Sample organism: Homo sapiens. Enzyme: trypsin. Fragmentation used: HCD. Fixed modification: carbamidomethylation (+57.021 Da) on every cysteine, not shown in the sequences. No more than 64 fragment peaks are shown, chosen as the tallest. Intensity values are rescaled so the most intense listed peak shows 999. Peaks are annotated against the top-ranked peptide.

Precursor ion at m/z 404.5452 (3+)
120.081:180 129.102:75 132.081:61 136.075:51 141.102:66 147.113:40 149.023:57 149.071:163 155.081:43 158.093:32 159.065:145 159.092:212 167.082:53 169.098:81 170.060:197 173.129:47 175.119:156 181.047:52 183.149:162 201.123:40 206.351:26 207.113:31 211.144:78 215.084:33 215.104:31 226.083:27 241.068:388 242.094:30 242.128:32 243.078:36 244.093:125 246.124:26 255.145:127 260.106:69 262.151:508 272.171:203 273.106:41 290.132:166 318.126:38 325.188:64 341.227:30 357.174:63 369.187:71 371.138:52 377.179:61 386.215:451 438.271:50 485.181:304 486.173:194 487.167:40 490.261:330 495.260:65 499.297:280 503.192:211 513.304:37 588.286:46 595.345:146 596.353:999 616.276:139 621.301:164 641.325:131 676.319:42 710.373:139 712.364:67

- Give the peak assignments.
  y1-NH3: 158.093
y1: 175.119
int. IP-CO: 183.149
int. IP: 211.144
b2-H2O: 242.094
b2-NH3: 243.078
int. QD: 244.093
y2-NH3: 255.145
b2: 260.106
y2: 272.171
int. PIN: 325.188
int. QDI: 357.174
y3-NH3: 369.187
b3-NH3: 371.138
y3: 386.215
int. IPIN: 438.271
b4-H2O: 485.181
y4: 499.297
b4: 503.192
y5: 596.353
b5: 616.276

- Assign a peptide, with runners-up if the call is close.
  QMQDIPINPR, near certain

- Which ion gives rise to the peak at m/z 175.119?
  The peak at m/z 175.119 is assigned to y1, which represents the last residue (R), charge 1+.

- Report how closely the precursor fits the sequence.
  Calculated m/z: 404.5449; error: +0.8 ppm.

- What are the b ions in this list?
  b2, b4 and b5.